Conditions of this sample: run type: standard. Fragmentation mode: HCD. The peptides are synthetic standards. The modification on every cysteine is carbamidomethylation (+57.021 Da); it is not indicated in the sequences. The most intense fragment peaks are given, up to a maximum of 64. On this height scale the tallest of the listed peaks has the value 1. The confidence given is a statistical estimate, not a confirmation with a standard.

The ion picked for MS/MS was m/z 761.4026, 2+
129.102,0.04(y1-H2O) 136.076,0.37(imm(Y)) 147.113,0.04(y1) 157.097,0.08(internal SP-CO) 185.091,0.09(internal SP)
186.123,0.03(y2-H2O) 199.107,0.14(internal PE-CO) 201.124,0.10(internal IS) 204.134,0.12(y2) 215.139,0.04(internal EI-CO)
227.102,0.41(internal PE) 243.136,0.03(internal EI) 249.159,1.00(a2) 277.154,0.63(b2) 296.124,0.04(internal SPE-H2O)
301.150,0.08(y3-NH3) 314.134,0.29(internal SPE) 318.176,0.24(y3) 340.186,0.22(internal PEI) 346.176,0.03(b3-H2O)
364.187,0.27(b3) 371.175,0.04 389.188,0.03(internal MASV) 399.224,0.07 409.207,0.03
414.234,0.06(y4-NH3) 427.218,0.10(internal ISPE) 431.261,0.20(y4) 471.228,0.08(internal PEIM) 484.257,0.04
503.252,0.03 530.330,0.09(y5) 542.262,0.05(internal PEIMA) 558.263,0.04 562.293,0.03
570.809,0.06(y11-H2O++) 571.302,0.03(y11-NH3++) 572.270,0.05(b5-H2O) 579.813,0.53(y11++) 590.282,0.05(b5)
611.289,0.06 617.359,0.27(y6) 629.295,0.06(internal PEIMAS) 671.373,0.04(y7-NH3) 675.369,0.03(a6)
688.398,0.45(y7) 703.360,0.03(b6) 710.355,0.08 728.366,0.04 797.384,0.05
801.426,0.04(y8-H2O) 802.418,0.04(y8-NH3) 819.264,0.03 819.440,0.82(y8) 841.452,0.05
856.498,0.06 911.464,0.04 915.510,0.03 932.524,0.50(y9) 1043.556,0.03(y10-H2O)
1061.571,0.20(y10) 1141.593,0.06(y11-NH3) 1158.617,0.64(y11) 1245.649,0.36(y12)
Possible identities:
  YISPEIMASVLNGK, 99%
Formula: C68H112N16O21S | Monoisotopic mass: 1520.7909 Da | Precursor mass error: -0.1 ppm | Explained intensity: 93% | Backbone bonds with an ion: 12 of 13 | Observed mass: 1520.791 Da